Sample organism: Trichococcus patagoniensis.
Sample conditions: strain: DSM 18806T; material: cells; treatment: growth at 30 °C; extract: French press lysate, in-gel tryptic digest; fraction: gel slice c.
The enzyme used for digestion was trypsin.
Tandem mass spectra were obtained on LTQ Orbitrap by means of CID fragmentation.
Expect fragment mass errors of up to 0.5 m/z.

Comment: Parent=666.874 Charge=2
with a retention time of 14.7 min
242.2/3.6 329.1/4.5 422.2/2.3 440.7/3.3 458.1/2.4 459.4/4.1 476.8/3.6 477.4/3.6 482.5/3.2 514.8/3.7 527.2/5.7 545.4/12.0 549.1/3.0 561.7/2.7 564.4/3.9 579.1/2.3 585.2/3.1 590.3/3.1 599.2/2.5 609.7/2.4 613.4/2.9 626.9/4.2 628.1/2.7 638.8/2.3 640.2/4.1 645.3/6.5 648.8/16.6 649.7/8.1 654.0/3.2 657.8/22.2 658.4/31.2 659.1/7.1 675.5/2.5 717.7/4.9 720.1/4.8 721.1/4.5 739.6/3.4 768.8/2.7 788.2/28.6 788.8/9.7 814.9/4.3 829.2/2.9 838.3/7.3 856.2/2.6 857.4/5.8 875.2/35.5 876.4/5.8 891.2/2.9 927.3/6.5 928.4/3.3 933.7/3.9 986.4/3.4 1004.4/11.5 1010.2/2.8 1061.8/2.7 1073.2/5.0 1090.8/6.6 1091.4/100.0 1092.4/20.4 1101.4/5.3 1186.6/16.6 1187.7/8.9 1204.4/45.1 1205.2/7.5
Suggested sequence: KISESPTLATSAK (confident)
Modified residues: none | Formula: C57H101N15O21 | Matched intensity: 64% | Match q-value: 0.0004 | From protein: Aminotransferase (C8U37_10782, A0A2T5ILL0) | Position in protein: 10-22 | Order not shown by the fragments: P6-T7, T10-A12
Fragment assignments: 242.2 (b2) | 329.1 (b3) | 458.1 (b4) | 527.2 (b5-H2O) | 545.4 (b5) | 590.3 (y6) | 657.8 (precursor-H2O^2) | 788.2 (y8) | 838.3 (b8-H2O) | 856.2 (b8) | 857.4 (y9-H2O) | 875.2 (y9) | 876.4 (y9 M+1) | 927.3 (b9) | 928.4 (b9 M+1) | 986.4 (y10-H2O) | 1004.4 (y10) | 1091.4 (y11) | 1092.4 (y11 M+1) | 1186.6 (b12) | 1187.7 (b12 M+1) | 1204.4 (y12) | 1205.2 (y12 M+1)